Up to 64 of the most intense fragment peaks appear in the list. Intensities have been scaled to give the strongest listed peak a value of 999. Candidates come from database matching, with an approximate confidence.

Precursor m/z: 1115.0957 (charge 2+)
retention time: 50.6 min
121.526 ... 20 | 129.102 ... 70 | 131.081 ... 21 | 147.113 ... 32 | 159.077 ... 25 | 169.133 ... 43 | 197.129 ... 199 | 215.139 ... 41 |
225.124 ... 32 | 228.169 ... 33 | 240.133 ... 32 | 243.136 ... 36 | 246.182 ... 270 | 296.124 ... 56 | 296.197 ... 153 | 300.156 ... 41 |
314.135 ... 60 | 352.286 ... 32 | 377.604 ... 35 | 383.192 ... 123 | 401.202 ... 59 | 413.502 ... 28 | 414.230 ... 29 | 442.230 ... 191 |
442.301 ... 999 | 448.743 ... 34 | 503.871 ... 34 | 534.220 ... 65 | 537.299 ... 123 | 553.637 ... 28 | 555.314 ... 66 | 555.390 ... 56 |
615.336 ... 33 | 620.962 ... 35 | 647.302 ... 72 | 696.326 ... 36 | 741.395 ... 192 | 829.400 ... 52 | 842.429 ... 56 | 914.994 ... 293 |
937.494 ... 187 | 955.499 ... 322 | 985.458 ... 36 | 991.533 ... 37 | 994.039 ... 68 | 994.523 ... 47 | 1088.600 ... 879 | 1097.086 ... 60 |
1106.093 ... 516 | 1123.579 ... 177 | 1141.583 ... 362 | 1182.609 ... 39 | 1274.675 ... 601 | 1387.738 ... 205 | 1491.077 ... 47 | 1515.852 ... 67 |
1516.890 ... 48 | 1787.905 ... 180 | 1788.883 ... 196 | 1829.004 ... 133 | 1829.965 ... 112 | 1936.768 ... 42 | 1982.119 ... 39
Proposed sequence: ELGTPSEKIWPGYSELPVVK [almost certain]
Calculated monoisotopic mass: 2228.1729 Da | Error: +1.8 ppm | Matched intensity: 86% | Backbone bonds with an ion: 12 of 19 | From protein: Cyclin-dependent kinase 11A (CDK11A, Q9UQ88) | Measured neutral mass: 2228.177 Da | Order not shown by the fragments: E1-L2, P5-E7, G12-E15, P17-V18
Assigned peaks: 147.113 -> y1, 246.182 -> y2, 442.301 -> y4, 555.390 -> y5, 991.533 -> y9, 1088.600 -> y10, 1274.675 -> y11, 1387.738 -> y12, 1515.852 -> y13, 1829.004 -> y16, 914.994 -> y16++, 994.039 -> y18++, 243.136 -> b2, 300.156 -> b3, 401.202 -> b4, 842.429 -> b8, 955.499 -> b9, 1141.583 -> b10, 1787.905 -> b16, 129.102 -> y1-H2O, 228.169 -> y2-H2O, 225.124 -> b2-H2O, 383.192 -> b4-H2O, 696.326 -> b7-H2O, 937.494 -> b9-H2O, 1123.579 -> b10-H2O, 829.400 -> b15-NH3++, 215.139 -> a2, 1106.093 -> parent-H2O++, 131.081 -> int GT-CO, 159.077 -> int GT, 169.133 -> int PV-CO, 197.129 -> int PV, 296.124 -> int PSE-H2O, 296.197 -> int PVV, 314.135 -> int PSE, 442.230 -> int PSEK, 534.220 -> int PGYSE, 555.314 -> int PSEKI, 647.302 -> int PGYSEL, 741.395 -> int PSEKIW

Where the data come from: Derived from Homo sapiens. Proteolysis: trypsin. Fragmentation was done with HCD.